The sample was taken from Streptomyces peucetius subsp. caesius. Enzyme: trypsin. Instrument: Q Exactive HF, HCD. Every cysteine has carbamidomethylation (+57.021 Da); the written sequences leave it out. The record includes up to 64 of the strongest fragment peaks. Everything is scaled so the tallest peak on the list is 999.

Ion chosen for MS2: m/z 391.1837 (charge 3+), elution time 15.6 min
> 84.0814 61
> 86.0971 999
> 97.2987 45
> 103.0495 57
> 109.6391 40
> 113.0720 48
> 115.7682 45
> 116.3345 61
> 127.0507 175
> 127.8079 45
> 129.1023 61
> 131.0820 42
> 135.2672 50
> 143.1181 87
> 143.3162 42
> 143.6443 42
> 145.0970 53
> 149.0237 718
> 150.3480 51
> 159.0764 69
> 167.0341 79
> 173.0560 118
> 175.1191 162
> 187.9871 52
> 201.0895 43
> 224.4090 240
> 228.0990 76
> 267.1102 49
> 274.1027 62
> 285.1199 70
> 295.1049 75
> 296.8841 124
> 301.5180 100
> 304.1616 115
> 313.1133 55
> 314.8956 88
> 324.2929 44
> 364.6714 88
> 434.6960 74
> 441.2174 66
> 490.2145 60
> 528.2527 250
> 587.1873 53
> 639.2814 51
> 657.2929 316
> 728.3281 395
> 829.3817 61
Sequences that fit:
1) LGDGTAESHER (99%)
Calculated monoisotopic mass: 1170.5265 Da | Precursor error: +2.3 ppm | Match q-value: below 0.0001 | Measured neutral mass: 1170.529 Da
Assignments: 86.10 -> L/I immonium, 728.33 -> y(6), 657.29 -> y(5), 528.25 -> y(4), 175.12 -> y(1), 173.06 -> int GD, 304.16 -> y(2), 364.67 -> y(6)^2, 143.12 -> a(2), 434.70 -> b(9)^2, 159.08 -> int GT, 441.22 -> y(3), 274.10 -> int DGT, 829.38 -> y(7), 490.21 -> b(10)-18^2, 639.28 -> y(5)-18, 267.11 -> int HE, 131.08 -> int GT-28